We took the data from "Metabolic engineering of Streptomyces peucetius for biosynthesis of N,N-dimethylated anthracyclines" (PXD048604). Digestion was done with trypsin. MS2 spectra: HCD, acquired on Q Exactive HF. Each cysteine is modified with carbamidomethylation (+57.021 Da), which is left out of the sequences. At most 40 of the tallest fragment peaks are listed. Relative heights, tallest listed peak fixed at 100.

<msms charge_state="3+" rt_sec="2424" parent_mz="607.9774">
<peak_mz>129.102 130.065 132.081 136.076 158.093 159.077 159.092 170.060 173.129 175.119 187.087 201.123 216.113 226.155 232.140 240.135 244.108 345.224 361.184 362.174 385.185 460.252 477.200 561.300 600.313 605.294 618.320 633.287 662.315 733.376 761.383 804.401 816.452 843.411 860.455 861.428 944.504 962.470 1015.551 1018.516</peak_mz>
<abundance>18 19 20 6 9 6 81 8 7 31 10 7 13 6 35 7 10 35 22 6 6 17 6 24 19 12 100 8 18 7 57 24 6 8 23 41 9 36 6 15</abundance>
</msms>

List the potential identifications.
KPYTDGVVTGWGTVEGR
Certainty: confident, 99%

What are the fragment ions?
* 175.119 = y1
* 232.140 = y2
* 361.184 = y3
* 460.252 = y4
* 561.300 = y5
* 618.320 = y6
* 804.401 = y7
* 861.428 = y8
* 962.470 = y9
* 226.155 = b2
* 605.294 = b5
* 662.315 = b6
* 761.383 = b7
* 860.455 = b8
* 1018.516 = b10
* 158.093 = y1-NH3
* 600.313 = y6-H2O
* 159.077 = TG internal
* 173.129 = VT-CO internal
* 201.123 = VT internal
* 216.113 = GW-CO internal
* 244.108 = GW internal
* 362.174 = PYT internal
* 477.200 = PYTD internal
* 633.287 = PYTDGV internal
* 136.076 = Y immonium
* 159.092 = W immonium

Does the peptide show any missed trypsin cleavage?
Zero missed sites.

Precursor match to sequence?
Taking 607.9758 as the calculated m/z, the error equals +2.6 ppm.

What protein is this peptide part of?
Acyl-CoA carboxylase subunit beta (OGH68_26200, A0ABY6IC74), residues 81 to 97 (other genes whose proteins hold it: 1).

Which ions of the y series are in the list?
y1, y2, y3, y4, y5, y6, y7, y8 and y9.